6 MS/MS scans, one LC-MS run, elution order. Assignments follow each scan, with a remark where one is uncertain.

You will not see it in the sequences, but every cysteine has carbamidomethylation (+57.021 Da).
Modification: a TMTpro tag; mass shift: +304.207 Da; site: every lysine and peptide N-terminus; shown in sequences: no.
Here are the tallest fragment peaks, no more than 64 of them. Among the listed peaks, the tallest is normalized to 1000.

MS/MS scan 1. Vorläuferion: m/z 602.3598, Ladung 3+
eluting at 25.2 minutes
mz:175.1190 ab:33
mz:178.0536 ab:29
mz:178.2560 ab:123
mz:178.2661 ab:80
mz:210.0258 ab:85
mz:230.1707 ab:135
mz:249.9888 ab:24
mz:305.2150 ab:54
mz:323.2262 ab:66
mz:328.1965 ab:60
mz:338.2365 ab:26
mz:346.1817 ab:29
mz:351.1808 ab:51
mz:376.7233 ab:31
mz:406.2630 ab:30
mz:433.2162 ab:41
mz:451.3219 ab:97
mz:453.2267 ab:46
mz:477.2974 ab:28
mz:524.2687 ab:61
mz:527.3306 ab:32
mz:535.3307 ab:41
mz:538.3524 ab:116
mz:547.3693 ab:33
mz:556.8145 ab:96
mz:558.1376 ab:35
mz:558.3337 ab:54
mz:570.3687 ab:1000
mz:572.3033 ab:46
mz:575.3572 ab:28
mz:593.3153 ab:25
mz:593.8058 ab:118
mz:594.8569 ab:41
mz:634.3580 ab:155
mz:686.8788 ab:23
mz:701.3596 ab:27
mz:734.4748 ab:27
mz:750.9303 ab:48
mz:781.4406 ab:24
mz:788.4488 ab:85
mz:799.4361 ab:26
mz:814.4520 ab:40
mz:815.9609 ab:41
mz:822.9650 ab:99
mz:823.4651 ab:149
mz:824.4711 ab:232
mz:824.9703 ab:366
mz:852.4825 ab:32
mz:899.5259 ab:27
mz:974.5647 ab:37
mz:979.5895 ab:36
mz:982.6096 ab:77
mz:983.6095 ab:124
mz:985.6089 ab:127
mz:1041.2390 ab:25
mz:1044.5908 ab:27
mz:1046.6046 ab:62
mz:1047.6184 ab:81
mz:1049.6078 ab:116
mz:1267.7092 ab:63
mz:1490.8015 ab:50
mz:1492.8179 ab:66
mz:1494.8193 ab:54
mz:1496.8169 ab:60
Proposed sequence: NRPPLAAGAN(+0.98)SK, probability 0.35
Peak assignments: 305.2150 [intact tag] | 328.1965 [b3-17^2] | 376.7233 [b4-17^2] | 451.3219 [y1] | 477.2974 [b6^2] | 538.3524 [y2] | 547.3693 [a2] | 558.3337 [b2-17] | 575.3572 [b2] | 634.3580 [b10^2] | 781.4406 [y5] | 852.4825 [y6] | 1267.7092 [b10]

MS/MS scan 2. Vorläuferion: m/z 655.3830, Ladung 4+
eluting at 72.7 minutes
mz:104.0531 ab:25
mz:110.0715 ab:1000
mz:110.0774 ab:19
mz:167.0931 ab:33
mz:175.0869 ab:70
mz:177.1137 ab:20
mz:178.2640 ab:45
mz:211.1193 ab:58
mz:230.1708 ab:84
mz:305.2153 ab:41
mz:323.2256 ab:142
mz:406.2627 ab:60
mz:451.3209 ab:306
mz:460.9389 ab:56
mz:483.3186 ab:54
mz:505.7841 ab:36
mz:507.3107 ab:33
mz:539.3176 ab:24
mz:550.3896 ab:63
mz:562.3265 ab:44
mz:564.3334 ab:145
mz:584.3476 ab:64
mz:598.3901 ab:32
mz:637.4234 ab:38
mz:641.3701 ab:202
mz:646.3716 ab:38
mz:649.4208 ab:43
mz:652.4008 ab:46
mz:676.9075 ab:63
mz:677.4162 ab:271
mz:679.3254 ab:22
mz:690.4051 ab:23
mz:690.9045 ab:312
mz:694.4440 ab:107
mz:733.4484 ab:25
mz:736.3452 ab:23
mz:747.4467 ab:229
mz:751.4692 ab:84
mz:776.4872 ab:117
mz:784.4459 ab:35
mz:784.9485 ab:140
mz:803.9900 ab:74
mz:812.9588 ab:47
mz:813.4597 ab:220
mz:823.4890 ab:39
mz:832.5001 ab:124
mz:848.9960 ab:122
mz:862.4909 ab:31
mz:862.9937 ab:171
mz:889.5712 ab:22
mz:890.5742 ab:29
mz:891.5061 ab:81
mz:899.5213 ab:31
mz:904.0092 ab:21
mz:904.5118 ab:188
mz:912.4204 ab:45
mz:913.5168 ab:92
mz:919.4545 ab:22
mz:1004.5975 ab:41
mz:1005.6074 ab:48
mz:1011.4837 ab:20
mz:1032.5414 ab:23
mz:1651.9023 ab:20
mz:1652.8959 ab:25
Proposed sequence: DIKSDNVLLGMEGSVK via the M+1 peak, probability 0.99
PTMs: only the fixed ones | Bond coverage: 12 of 15 | Residues the ladder does not order: D1-K3, S4-D5
Peak assignments: 104.0531 [immonium M] | 305.2153 [intact tag] | 451.3209 [y1] | 483.3186 [b3^2] | 550.3896 [y2] | 584.3476 [b5^2] | 637.4234 [y3] | 641.3701 [b6^2] | 677.4162 [y4-17] | 690.9045 [b7^2] | 694.4440 [y4] | 747.4467 [b8^2] | 803.9900 [b9^2] | 823.4890 [y5] | 832.5001 [b10^2] | 1652.8959 [y13]

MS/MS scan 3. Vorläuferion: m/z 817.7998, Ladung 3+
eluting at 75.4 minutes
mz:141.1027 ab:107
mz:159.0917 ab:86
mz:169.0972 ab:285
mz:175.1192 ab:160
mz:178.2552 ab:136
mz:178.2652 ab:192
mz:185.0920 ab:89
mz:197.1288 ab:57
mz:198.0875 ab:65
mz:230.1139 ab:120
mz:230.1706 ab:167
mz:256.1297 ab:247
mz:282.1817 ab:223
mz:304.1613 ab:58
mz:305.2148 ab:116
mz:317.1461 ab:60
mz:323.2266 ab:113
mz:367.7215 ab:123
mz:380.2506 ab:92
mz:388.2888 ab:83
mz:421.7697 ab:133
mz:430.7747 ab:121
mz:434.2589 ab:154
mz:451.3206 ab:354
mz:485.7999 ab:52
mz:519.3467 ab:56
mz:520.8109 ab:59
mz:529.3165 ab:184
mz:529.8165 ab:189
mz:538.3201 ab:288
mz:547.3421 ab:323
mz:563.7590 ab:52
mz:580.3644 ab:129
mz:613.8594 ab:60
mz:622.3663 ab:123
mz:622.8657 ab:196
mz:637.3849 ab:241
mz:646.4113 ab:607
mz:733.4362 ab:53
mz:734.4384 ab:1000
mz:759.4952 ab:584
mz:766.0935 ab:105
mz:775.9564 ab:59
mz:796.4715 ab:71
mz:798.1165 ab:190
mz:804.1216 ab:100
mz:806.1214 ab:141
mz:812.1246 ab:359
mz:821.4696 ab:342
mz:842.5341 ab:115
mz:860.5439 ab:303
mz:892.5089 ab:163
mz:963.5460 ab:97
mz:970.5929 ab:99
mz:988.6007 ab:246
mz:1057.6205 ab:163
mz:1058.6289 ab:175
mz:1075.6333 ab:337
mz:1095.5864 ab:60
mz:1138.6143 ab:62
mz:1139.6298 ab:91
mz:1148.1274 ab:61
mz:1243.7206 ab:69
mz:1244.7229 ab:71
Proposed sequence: EIVLTQSPALMAASPGEK via the M+1 peak, probability 0.99
PTMs: only the fixed ones | Bond coverage: 15 of 17 | Residues the ladder does not order: P8-A9, L10-M11
Peak assignments: 141.1027 [PA-28 internal] | 169.0972 [PA internal] | 185.0920 [SP internal] | 230.1139 [TQ internal] | 256.1297 [SPA internal] | 282.1817 [PAL internal] | 305.2148 [intact tag] | 317.1461 [TQS internal] | 367.7215 [y4^2] | 434.2589 [b1] | 451.3206 [y1] | 519.3467 [a2] | 547.3421 [b2] | 580.3644 [y2] | 637.3849 [y3] | 646.4113 [b3] | 734.4384 [y4] | 759.4952 [b4] | 821.4696 [y5] | 842.5341 [b5-18] | 860.5439 [b5] | 892.5089 [y6] | 963.5460 [y7] | 970.5929 [b6-18] | 988.6007 [b6] | 1057.6205 [b7-18] | 1058.6289 [b7-18 isotope] | 1075.6333 [b7] | 1243.7206 [b9] | 1244.7229 [b9 isotope]

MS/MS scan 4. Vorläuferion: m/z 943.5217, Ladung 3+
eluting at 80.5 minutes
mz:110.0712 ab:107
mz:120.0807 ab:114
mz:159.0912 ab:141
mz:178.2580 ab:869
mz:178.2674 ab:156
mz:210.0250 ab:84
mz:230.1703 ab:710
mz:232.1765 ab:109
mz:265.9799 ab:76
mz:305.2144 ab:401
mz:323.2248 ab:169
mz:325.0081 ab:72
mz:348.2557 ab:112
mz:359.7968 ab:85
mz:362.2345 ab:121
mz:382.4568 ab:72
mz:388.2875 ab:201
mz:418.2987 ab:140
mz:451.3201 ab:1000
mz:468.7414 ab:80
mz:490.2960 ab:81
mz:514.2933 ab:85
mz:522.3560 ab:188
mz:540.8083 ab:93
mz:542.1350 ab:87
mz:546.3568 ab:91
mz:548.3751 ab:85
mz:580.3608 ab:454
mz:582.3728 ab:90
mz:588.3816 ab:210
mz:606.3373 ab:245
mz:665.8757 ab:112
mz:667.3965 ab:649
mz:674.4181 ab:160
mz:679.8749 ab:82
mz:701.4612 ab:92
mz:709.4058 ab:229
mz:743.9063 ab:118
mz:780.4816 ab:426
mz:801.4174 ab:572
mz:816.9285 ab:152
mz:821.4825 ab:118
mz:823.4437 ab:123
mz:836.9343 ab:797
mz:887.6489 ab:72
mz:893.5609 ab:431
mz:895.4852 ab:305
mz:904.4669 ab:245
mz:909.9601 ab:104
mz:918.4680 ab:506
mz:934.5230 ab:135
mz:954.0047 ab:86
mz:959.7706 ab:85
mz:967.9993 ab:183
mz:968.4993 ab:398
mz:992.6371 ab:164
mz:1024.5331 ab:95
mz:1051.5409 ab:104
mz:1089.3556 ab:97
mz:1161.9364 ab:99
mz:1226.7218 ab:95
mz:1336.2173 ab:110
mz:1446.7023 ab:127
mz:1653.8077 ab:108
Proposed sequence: GQKCEFQDAYVLLSEK via the M+1 peak, probability 0.99
PTMs: only the fixed ones | Bond coverage: 13 of 15 | Residues the ladder does not order: K3-E5
Peak assignments: 120.0807 [immonium F] | 305.2144 [intact tag] | 362.2345 [b1] | 451.3201 [y1] | 490.2960 [b2] | 580.3608 [y2] | 606.3373 [b5^2] | 667.3965 [y3] | 679.8749 [b6^2] | 743.9063 [b7^2] | 780.4816 [y4] | 801.4174 [b8^2] | 836.9343 [b9^2] | 893.5609 [y5] | 909.9601 [b10-17^2] | 918.4680 [b10^2] | 967.9993 [b11^2] | 968.4993 [b11^2 isotope] | 992.6371 [y6] | 1024.5331 [b12^2] | 1226.7218 [y8]

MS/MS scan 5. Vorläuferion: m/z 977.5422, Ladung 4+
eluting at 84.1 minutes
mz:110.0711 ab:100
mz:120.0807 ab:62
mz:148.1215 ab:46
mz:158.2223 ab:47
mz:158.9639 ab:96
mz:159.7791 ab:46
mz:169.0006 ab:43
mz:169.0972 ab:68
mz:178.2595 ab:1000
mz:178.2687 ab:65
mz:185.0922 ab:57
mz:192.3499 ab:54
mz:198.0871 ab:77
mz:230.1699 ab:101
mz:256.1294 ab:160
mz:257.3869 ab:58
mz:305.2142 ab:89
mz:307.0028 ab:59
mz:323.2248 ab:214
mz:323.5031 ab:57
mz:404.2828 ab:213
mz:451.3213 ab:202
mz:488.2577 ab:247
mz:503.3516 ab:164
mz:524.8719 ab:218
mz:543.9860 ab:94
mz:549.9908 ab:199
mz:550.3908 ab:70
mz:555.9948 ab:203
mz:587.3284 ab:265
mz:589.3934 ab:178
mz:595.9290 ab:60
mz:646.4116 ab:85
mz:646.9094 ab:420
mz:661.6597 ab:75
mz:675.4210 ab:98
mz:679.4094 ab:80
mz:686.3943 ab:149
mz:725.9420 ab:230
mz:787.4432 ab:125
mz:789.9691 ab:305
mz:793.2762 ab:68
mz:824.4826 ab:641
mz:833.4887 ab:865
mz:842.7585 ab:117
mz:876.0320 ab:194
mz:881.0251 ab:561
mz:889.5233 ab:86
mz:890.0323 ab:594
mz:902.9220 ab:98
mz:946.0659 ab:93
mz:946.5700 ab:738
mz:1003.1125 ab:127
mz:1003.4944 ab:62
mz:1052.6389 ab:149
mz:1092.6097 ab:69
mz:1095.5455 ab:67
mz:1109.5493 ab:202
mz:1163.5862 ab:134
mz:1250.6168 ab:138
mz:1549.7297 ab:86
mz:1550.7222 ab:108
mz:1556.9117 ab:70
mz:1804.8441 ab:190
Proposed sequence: VVIKEDGTQSLIIVPASPSDSGEWTVVAQNR via the M+3 peak, probability 0.99
PTMs: only the fixed ones | Bond coverage: 17 of 30 | Residues the ladder does not order: I3-K4, P15-W24, A28-R31
Peak assignments: 169.0972 [PA internal] | 185.0922 [SP internal] | 256.1294 [PAS internal] | 305.2142 [intact tag] | 404.2828 [b1] | 488.2577 [y4] | 503.3516 [b2] | 524.8719 [b4^2] | 587.3284 [y5] | 589.3934 [b5^2] | 646.9094 [b6^2] | 675.4210 [b7^2] | 686.3943 [y6] | 725.9420 [b8^2] | 787.4432 [y7] | 789.9691 [b9^2] | 824.4826 [b10-18^2] | 833.4887 [b10^2] | 881.0251 [b11-18^2] | 890.0323 [b11^2] | 946.5700 [b12^2] | 1003.1125 [b13^2] | 1052.6389 [b14^2]

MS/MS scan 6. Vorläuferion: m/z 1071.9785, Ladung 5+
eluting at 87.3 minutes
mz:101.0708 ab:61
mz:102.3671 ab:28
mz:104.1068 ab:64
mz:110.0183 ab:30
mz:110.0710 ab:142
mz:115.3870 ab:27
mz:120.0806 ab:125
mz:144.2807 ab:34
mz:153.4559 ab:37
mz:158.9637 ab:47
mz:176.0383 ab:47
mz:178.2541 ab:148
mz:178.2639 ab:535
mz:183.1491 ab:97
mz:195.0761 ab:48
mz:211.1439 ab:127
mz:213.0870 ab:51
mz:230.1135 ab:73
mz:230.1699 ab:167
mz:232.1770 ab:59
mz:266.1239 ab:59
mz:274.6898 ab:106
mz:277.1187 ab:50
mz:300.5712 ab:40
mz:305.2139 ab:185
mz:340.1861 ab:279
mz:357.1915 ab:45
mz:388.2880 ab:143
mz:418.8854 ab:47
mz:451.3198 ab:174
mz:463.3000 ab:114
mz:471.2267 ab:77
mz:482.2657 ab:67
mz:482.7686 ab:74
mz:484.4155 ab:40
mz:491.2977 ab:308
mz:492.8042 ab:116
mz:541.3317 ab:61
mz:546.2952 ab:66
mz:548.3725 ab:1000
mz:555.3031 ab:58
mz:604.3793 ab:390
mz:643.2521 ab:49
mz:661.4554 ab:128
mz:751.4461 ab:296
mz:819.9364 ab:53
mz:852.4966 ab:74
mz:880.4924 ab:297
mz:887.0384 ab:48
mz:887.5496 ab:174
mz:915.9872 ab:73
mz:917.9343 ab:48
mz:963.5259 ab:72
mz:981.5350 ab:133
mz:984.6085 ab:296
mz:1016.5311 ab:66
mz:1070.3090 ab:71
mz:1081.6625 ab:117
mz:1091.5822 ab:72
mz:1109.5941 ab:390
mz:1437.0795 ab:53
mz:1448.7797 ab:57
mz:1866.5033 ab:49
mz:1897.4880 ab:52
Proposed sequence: WLFETQPLEMIHQQEQQKPEEEEGKGPGGPPPELPK via the M+1 peak, probability 0.80
Peak assignments: 101.0708 [immonium Q] | 110.0710 [immonium H] | 120.0806 [immonium F] | 183.1491 [PL-28 internal] | 211.1439 [PL internal] | 230.1135 [TQ internal] | 266.1239 [HQ internal] | 274.6898 [y2^2] | 277.1187 [FE internal] | 305.2139 [intact tag] | 340.1861 [PLE internal] | 451.3198 [y1] | 463.3000 [a1] | 471.2267 [PLEM internal] | 491.2977 [b1] | 492.8042 [y6^2] | 541.3317 [y7^2] | 548.3725 [y2] | 604.3793 [b2] | 661.4554 [y3] | 751.4461 [b3] | 852.4966 [a4] | 880.4924 [b4] | 887.5496 [y5] | 963.5259 [b5-18] | 981.5350 [b5] | 984.6085 [y6] | 1081.6625 [y7] | 1091.5822 [b6-18] | 1109.5941 [b6] | 1448.7797 [b9]

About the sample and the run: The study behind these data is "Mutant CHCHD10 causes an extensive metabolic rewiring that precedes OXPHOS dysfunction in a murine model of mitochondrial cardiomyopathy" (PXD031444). Species sampled: Mus musculus. The study asks how mutant CHCHD10 drives metabolic rewiring and the mitochondrial integrated stress response in the heart before bioenergetic failure. Heart tissue from CHCHD10 knock-in mutant mice and wild-type controls was profiled by proteomics. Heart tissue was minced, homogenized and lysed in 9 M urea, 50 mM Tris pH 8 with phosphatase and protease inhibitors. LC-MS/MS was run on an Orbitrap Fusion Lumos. Recorded for this sample: material: heart. Protein cleavage by trypsin. For these measurements the instrument was Orbitrap Fusion Lumos and fragmentation was done by HCD.